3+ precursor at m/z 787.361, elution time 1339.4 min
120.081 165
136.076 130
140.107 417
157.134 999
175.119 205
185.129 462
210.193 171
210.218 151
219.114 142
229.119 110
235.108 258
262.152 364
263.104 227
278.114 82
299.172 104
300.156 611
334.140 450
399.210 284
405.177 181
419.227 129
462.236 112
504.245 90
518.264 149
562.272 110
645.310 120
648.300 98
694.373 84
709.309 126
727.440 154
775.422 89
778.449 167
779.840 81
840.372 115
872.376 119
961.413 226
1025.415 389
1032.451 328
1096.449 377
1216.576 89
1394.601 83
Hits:
1) ALDFAVGEYNK[Propionyl]ASNDM[Oxidation]YHSR: 85%
2) something else: 15%
Modifications: propionylation on K11 and oxidation on M16; Calculated mass: 2359.0539 Da; Matched intensity: 79%; Cleavages seen: 12 of 19; Protein: Cystatin-C (CST3, P01034); Observed mass: 2359.061 Da; Order taken from the database: A1-L2, F4-A5, G7-Y9, N10-K11, S13-D15
Fragment annotation:
mz,ion
120.081,imm F
136.076,imm Y
157.134,a2
175.119,y1
185.129,b2
219.114,internal FA
229.119,internal LD
235.108,internal DF-CO
262.152,y2
263.104,internal DF
278.114,internal YN
299.172,internal NK[Propionyl]
300.156,b3
334.140,internal DFA
399.210,y3
462.236,internal YNK[Propionyl]
518.264,b5
562.272,y4
645.310,y5-CH4SO
709.309,y5
840.372,y14-CH4SO^2
872.376,y14^2
961.413,y8-CH4SO
1025.415,y8
1032.451,y9-CH4SO
1096.449,y9
1216.576,y10-CH4SO
1394.601,y11

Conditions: The sample under study is from Homo sapiens. Experimental condition: extract: histone enrichment, propionylation and phenyl isocyanate derivatisation. The sample was digested using trypsin. MS instrument: Q Exactive HF.